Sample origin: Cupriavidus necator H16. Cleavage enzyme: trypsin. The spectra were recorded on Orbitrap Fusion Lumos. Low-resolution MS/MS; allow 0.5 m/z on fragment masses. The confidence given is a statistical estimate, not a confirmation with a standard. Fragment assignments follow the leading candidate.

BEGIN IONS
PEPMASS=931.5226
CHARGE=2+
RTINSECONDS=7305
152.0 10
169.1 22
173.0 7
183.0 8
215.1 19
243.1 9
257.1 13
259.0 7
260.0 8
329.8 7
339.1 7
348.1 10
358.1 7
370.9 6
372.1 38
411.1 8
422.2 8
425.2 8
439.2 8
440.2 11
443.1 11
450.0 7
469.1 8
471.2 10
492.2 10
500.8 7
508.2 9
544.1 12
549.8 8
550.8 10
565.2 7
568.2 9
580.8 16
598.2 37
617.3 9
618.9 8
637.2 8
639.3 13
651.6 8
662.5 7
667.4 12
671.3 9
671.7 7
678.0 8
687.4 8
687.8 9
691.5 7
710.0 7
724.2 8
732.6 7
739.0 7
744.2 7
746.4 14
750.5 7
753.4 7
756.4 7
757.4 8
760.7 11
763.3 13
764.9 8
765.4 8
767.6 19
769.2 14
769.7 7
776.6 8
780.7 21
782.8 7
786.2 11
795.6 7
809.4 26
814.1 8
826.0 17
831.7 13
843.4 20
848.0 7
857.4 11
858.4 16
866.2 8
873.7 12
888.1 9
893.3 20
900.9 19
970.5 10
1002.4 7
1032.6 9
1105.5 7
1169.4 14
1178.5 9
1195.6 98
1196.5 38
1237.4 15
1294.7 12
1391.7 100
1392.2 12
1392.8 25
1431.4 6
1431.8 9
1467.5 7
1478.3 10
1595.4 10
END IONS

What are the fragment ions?
215.1 a2, 243.1 b2, 257.1 y2-NH3, 372.1 b3, 443.1 a4, 471.2 b4, 549.8 y10++, 568.2 b5, 598.2 y11++, 639.3 a6, 667.4 b6, 671.3 y6, 746.4 b7-H2O, 769.2 y7-NH3, 786.2 y7, 857.4 y8, 970.5 y9, 1178.5 y11-NH3, 1195.6 y11, 1196.5 y11 13C, 1294.7 y12, 1391.7 y13

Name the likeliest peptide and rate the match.
LEEVPVPQIADGQVLVR - very high

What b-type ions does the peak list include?
b2, b3, b4, b5 and b6.

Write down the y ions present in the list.
y6, y7, y8, y9, y10, y11, y12 and y13.

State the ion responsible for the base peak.
m/z 1391.7 represents y13, namely the last 13 residues (PVPQIADGQVLVR), charge 1+.